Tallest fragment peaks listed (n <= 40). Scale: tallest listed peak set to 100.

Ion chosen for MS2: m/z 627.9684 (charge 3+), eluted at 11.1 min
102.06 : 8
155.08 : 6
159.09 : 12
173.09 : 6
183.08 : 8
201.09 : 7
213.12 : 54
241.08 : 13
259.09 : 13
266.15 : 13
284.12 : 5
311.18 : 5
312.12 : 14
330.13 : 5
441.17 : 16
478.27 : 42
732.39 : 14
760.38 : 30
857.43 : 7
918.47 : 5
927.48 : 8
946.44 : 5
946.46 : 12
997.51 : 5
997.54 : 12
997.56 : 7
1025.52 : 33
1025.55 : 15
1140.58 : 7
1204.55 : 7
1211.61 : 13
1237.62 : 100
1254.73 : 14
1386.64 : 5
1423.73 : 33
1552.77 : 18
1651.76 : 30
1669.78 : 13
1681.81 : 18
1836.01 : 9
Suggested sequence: EAEEWPGRPQSHPPAPP
Confidence: very likely
PTMs: none
Intensity explained: 53%
Bond coverage: 7 of 16
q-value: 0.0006
Source protein: Proline-rich transmembrane protein 3 (PRRT3, Q5FWE3)
Position in protein: 392-408
Measured neutral mass: 1880.883 Da
What each peak is: internal PG at 155.08, imm(W) at 159.09, a2 at 173.09, b2-H2O at 183.08, b2 at 201.09, y2 at 213.12, internal EE-H2O at 241.08, internal EE at 259.09, y3-H2O at 266.15, internal PGR at 311.18, b3-H2O at 312.12, b3 at 330.13, b4-H2O at 441.17, y5 at 478.27, y9 at 927.48, y11 at 1140.58, b12-H2O at 1386.64, y13 at 1423.73, y14 at 1552.77, b15-H2O at 1651.76, b15 at 1669.78, y15 at 1681.81

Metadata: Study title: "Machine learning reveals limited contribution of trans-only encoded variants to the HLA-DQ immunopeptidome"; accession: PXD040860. Sample source (organism): Homo sapiens. Experimental condition: run type: fraction series; strain: IHW09090; material: HLA-homozygous B lymphoblastoid cells; medium: RPMI with 15% fetal bovine serum and sodium pyruvate; extract: HLA-DQ-bound peptides (SPVL3 antibody affinity eluate); fraction: RP-HPLC fraction 19. No protease was added before measurement. The data come from TripleTOF 5600.